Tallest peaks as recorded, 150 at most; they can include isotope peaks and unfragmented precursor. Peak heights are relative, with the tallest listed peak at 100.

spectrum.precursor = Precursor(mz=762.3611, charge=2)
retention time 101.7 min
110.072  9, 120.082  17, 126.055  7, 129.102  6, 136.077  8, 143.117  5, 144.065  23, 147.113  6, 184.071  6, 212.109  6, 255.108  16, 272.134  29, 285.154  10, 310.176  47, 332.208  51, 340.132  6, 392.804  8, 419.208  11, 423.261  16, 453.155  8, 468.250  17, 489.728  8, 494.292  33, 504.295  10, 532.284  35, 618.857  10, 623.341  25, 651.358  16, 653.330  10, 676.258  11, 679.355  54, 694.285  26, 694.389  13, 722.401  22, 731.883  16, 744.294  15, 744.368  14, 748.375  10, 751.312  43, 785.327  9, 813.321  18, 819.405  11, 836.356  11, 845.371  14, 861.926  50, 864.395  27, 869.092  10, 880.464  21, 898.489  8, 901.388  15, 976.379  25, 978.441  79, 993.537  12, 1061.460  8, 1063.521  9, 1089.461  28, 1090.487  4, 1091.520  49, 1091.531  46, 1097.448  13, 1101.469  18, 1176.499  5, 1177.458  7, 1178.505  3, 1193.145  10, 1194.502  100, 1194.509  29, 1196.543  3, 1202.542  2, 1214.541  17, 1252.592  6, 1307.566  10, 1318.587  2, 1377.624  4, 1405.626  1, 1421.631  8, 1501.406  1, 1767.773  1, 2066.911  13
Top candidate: DRFLFC[Trioxidation]AEAIYK [45%]; or DRFLFC[Trioxidation]AEALYK [45%]
Observed mass: 1522.708 Da
Ion assignments, assuming the first: 120.082 imm(F), 129.102 y_1-H2O, 136.077 imm(Y), 147.113 y_1, 255.108 b_2-NH3, 272.134 b_2, 310.176 y_2, 419.208 b_3, 423.261 y_3, 494.292 y_4, 504.295 a_4, 532.284 b_4, 623.341 y_5, 651.358 a_5, 679.355 b_5, 813.321 b_6-NH3, 845.371 y_7, 901.388 b_7, 1101.469 b_9, 1196.543 b_10-H2O, 1214.541 b_10, 1252.592 y_10, 1377.624 b_11

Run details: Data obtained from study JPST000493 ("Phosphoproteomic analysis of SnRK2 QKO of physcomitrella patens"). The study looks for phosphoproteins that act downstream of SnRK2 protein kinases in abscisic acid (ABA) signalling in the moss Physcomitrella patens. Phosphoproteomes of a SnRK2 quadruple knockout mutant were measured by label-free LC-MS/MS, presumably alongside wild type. Recorded for this sample: organism: Physcomitrella patens. enzyme=trypsin. Mass spectrometer: TripleTOF 5600.